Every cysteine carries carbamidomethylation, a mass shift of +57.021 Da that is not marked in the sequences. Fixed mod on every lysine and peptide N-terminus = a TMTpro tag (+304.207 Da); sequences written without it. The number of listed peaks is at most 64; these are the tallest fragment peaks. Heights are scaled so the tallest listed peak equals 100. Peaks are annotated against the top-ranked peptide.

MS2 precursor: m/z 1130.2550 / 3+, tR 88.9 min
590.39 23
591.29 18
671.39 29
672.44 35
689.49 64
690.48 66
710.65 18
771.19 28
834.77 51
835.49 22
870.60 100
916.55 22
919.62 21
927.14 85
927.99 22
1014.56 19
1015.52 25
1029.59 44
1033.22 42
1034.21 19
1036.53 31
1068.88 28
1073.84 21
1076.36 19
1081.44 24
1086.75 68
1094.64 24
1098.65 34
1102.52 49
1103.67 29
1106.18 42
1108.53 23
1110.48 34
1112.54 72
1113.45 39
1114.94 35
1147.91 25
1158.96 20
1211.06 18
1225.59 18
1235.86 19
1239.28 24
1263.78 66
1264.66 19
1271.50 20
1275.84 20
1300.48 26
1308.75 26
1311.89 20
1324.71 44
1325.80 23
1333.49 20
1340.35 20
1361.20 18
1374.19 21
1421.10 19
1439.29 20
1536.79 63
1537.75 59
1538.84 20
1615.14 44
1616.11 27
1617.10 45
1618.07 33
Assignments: y10 1324.71, y12 1536.79, b14 2+ 771.19, b16 2+ 834.77, b17 2+ 870.60, b18 2+ 927.14, b20 2+ 1033.22, b26 2+ 1421.10, y10 isotope 1325.80, y12 isotope 1537.75
Putative IDs: {"SYRPGPGAGPGPAAGAALPDQSFLWNVFQR": "80%"}

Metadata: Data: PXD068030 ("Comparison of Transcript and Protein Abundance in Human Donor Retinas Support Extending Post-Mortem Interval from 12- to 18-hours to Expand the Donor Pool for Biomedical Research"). The sample comes from Homo sapiens. Experimental condition: material: retina (macular punch inferior to fovea); mixed in multiplex: post-mortem interval 12 h and 18 h, 7 donors; fraction: high pH fraction 32% acetonitrile. The digest was prepared with trypsin. Precursors were fragmented using CID; instrument: Orbitrap Eclipse. Fragment tolerance: 0.5 m/z.